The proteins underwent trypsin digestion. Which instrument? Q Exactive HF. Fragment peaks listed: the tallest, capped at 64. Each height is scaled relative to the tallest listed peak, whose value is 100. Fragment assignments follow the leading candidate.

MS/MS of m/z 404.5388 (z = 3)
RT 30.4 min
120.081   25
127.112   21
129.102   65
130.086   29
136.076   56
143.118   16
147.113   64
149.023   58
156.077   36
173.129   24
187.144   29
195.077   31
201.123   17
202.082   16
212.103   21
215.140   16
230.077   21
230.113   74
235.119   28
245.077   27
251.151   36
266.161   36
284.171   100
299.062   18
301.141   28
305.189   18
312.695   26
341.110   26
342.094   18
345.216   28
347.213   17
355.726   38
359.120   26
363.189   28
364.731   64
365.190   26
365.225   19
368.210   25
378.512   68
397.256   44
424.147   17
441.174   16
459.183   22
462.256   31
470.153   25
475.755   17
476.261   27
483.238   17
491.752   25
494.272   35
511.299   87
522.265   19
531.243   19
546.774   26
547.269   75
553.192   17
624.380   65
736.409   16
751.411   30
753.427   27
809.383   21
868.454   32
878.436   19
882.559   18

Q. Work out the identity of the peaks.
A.
m/z 129.102: y1-H2O
m/z 130.086: y1-NH3
m/z 147.113: y1
m/z 212.103: b2-H2O
m/z 230.113: b2
m/z 266.161: y2-H2O
m/z 284.171: y2
m/z 312.695: y5^2
m/z 341.110: int NDE-H2O
m/z 359.120: int NDE
m/z 365.190: int NIH
m/z 368.210: y6-H2O^2
m/z 397.256: y3
m/z 441.174: b4-H2O
m/z 459.183: b4
m/z 483.238: y8-NH3^2
m/z 491.752: y8^2
m/z 494.272: y4-NH3
m/z 511.299: y4
m/z 546.774: y9-H2O^2
m/z 547.269: y9-NH3^2
m/z 624.380: y5
m/z 753.427: y6
m/z 868.454: y7

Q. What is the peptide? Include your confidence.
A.
- TQNDELNIHK [99%]

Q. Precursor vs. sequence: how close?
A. Computed m/z 404.5387, giving +0.3 ppm error.

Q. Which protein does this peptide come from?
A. Amino acid permease/ SLC12A domain-containing protein (CAALFM_C700630CA, A0A1D8PQM7), residues 6 to 15.